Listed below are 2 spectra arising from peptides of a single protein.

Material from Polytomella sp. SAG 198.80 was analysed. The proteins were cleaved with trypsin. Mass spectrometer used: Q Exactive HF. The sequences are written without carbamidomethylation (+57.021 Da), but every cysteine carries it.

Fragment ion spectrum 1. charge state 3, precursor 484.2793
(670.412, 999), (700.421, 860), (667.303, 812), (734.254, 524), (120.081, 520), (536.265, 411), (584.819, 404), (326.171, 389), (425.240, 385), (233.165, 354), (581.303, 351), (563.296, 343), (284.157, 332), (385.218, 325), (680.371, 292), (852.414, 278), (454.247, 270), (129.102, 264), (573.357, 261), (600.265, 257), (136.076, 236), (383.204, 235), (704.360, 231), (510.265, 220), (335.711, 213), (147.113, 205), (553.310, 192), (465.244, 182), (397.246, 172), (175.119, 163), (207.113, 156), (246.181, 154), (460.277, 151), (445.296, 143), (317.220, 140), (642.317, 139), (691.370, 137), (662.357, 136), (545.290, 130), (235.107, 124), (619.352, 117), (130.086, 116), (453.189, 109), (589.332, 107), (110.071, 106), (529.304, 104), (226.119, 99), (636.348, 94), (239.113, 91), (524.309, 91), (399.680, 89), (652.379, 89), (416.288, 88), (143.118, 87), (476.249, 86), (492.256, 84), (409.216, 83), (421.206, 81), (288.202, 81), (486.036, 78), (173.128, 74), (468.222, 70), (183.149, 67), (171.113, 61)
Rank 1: GLTHTAVTPLDVVK [high, 99%]
Peak assignments: 147.113 [y1] | 246.181 [y2] | 173.128 [y3++] | 460.277 [y4] | 573.357 [y5] | 670.412 [y6] | 335.711 [y6++] | 171.113 [b2] | 409.216 [b4] | 510.265 [b5] | 581.303 [b6] | 680.371 [b7] | 129.102 [y1-H2O] | 130.086 [y1-NH3] | 492.256 [b5-H2O] | 563.296 [b6-H2O] | 662.357 [b7-H2O] | 143.118 [a2] | 553.310 [a6] | 652.379 [a7] | 326.171 [internal PLD] | 425.240 [internal PLDV] | 524.309 [internal PLDVV] | 110.071 [immonium H]

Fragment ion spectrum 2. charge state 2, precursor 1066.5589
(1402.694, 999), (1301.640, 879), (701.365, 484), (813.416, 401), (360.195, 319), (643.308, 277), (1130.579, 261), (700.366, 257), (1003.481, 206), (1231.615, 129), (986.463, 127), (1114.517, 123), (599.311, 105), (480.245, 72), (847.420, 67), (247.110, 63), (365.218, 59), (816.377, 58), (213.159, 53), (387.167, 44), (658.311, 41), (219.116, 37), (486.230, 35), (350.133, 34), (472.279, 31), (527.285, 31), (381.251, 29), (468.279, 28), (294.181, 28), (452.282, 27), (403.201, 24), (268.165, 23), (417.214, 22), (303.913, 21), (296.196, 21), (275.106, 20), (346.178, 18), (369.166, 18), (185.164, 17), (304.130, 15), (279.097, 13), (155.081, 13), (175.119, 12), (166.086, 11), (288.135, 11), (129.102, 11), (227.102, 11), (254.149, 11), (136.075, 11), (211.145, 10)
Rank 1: IVM[Oxidation]VGTLTGLQW[Trp->Kynurenin]GIYDAFK [fairly high, 90%]
Peak assignments: 294.181 [y2] | 365.218 [y3] | 480.245 [y4] | 643.308 [y5] | 813.416 [y7] | 1003.481 [y8] | 1301.640 [y11] | 1402.694 [y12] | 213.159 [b2] | 360.195 [b3] | 129.102 [y1-H2O] | 986.463 [y8-NH3] | 1114.517 [y9-NH3] | 296.196 [b3-CH4SO] | 452.282 [b5-CH4SO] | 185.164 [a2] | 219.116 [internal VM[Oxidation]-CO] | 247.110 [internal VM[Oxidation]] | 279.097 [internal YD] | 304.130 [internal M[Oxidation]VG] | 346.178 [internal VM[Oxidation]V] | 350.133 [internal YDA] | 403.201 [internal VM[Oxidation]VG] | 136.075 [immonium Y]

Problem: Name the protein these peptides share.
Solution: Mitochondrial phosphate carrier protein (PPAR00522_LOCUS16904, A0A7S0V9K2, Polytomella parva).

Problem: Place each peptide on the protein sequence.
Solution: GLTHTAVTPLDVVK (63-76), IVMVGTLTGLQWGIYDAFK (306-324).

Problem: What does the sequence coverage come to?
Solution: 33 of 340 residues, which is 10%.